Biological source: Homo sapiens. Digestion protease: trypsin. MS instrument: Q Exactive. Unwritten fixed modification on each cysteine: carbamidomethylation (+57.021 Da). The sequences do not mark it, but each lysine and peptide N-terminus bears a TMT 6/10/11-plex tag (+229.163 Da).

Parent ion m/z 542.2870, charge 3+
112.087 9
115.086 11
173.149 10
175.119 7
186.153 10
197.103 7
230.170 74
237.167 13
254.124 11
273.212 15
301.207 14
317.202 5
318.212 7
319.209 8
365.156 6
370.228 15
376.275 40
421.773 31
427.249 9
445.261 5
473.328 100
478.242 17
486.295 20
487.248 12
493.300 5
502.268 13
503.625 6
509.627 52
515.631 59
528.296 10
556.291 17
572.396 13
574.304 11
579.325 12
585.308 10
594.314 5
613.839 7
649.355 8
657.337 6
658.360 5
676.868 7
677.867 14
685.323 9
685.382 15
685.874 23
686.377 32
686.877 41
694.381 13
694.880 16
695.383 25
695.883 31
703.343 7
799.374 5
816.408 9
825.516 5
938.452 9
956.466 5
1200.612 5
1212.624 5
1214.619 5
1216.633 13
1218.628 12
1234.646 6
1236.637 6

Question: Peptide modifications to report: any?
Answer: Modified: yes (phosphorylation on S2).

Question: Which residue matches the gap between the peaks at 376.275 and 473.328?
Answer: It works out to 97.053, which fits proline (P) (residue mass 97.053).

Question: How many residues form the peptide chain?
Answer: 11 residues in total.

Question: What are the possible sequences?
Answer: AS[+79.9663]GEEGGRVPK
Est. probability: 0.99

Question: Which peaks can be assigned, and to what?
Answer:
ion	m/z
immonium R-NH3	112.087
cleaved tag	230.170
y2++	237.167
a1+	273.212
b1+	301.207
b2-H3PO4+	370.228
y1+	376.275
y6++	421.773
b3-H3PO4+	427.249
y2+	473.328
b8-H3PO4++	478.242
y7++	486.295
p-H3PO4+++	509.627
b4-H3PO4+	556.291
y3+	572.396
y9++	579.325
y10-H3PO4++	613.839
b7-H3PO4+	799.374
y6-NH3+	825.516

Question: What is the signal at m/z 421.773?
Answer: The ion at m/z 421.773 is y6++, corresponding to the last 6 residues (GGRVPK), charge 2+.

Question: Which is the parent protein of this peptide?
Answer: General transcription factor IIF subunit 1 (GTF2F1, P35269), residues 223 to 233.

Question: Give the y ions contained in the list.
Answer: y1, y2, y3, y6, y7 and y9.

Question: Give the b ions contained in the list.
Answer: b1.